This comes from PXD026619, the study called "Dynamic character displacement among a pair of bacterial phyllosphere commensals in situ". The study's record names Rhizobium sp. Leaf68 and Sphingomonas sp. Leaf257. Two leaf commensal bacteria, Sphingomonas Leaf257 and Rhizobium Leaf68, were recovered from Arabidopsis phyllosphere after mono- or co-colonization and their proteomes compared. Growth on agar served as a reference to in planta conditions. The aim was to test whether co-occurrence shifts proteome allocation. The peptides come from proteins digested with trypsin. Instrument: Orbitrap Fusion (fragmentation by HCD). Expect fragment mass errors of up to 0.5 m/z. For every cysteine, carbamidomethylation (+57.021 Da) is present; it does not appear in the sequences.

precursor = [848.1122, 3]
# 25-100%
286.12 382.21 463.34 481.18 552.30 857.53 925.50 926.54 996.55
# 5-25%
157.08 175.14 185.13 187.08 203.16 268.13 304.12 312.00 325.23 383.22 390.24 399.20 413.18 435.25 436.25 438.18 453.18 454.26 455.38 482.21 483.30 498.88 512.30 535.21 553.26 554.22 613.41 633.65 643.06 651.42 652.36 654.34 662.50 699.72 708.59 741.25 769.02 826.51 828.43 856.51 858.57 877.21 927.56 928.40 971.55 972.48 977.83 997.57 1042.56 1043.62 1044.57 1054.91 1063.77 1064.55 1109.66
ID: TTTIGNTTTN(deam)GGVTLLAPSQTVTHR (0.85)
Mods: deamidation on N10; Formula: C106H180N32O40; Precursor mass error: +4.4 ppm; Backbone bonds with an ion: 16 of 24; Protein: TonB-dependent receptor (NS258_10910, A0A147J7Z4); Order taken from the database: G5-T8, G11-V13, T14-L15, S19-Q20
Marked peaks: y1 at 175.14 | y2 at 312.00 | y3 at 413.18 | y4 at 512.30 | y5 at 613.41 | y7 at 828.43 | y8 at 925.50 | y8++ at 463.34 | y9 at 996.55 | y9++ at 498.88 | y10 at 1109.66 | y12++ at 662.50 | y15++ at 769.02 | y16++ at 826.51 | y17++ at 877.21 | y21++ at 1063.77 | b2 at 203.16 | b3 at 304.12 | b2-H2O at 185.13 | b3-H2O at 286.12 | b4-H2O at 399.20 | b15-H2O++ at 708.59 | y8 M+1 at 926.54 | y9 M+1 at 997.57